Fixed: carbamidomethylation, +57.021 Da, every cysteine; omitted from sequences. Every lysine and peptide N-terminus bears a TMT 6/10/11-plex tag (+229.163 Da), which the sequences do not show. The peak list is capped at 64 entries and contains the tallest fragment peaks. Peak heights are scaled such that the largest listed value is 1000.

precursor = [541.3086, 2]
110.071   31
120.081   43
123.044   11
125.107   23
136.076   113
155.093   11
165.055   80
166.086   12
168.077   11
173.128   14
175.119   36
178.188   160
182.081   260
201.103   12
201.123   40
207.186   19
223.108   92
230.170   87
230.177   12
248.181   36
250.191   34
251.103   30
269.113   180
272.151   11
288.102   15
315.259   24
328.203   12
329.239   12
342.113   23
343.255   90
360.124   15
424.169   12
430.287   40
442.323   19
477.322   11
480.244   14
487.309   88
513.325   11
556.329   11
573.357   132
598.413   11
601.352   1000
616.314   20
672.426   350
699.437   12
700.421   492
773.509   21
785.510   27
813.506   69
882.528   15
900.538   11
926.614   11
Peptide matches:
1) LSGNVLSY	secure, 99%
Formula: C46[13C]4H81N10[15N]O15
Monoisotopic mass: 1080.6018 Da
Matched intensity: 78%
Backbone bonds with an ion: 7 of 7
Peptide ends: one end was not made by the enzyme
Stretches of unproven order: none
Fragment annotation:
- 136.076: Y immonium
- 173.128: internal LS-CO
- 182.081: y1
- 201.123: internal LS
- 230.170: tag ion
- 251.103: y2-H2O
- 269.113: y2
- 315.259: a1
- 343.255: b1
- 430.287: b2
- 487.309: b3
- 573.357: a4
- 601.352: b4
- 672.426: a5
- 700.421: b5
- 785.510: a6
- 813.506: b6
- 882.528: b7-H2O
- 900.538: b7

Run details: Species of origin: Homo sapiens. Protein cleavage by trypsin. Data were collected with HCD fragmentation on Q Exactive.